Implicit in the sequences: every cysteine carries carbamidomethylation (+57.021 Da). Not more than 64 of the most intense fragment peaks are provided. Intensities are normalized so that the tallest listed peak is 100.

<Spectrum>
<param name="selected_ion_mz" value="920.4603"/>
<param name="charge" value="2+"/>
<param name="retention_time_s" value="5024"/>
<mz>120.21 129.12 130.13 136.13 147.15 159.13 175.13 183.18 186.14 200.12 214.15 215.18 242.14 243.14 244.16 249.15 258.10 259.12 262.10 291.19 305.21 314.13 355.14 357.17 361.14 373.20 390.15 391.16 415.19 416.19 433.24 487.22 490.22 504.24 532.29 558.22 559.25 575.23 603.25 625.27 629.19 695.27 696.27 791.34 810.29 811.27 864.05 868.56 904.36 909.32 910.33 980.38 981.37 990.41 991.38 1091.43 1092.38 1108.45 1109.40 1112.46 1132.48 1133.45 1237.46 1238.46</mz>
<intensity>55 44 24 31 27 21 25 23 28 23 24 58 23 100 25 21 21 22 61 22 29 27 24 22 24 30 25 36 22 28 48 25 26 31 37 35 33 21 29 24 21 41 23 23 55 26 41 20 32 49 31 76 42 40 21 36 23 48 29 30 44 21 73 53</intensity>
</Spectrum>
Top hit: IEFNVEQAVDYVQSAK
How sure: 99%
Mods: none
Molecular formula: C82H126N20O28
Calculated mass: 1838.9050 Da
Precursor error: +0.5 ppm
Share of listed intensity explained: 57%
Bonds covered: 14 of 15
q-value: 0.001
Protein match: t-SNARE coiled-coil homology domain-containing protein (A0A913Y4M5)
Neutral mass: 1838.906 Da
Order taken from the database: S14-A15
Labelled peaks:
mz,ion
147.15,y1
305.21,y3
433.24,y4
532.29,y5
695.27,y6
810.29,y7
909.32,y8
980.38,y9
1108.45,y10
1237.46,y11
864.05,y15^2+
243.14,b2
390.15,b3
504.24,b4
603.25,b5
129.12,y1-H2O
200.12,y2-H2O
415.19,y4-H2O
416.19,y4-NH3
487.22,b4-NH3
215.18,a2
575.23,a5
120.21,F immonium
136.13,Y immonium
696.27,y6 iso1
811.27,y7 iso1
910.33,y8 iso1
981.37,y9 iso1
1109.40,y10 iso1
1238.46,y11 iso1

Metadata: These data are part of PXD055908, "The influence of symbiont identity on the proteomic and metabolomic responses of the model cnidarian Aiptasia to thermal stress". The material is from Exaiptasia diaphana. Sample details: material: host tissue fraction (symbionts removed). Cleaved with trypsin. The instrument was Orbitrap Fusion Lumos, and the fragmentation method was HCD. Low-resolution MS/MS; allow 0.5 m/z on fragment masses.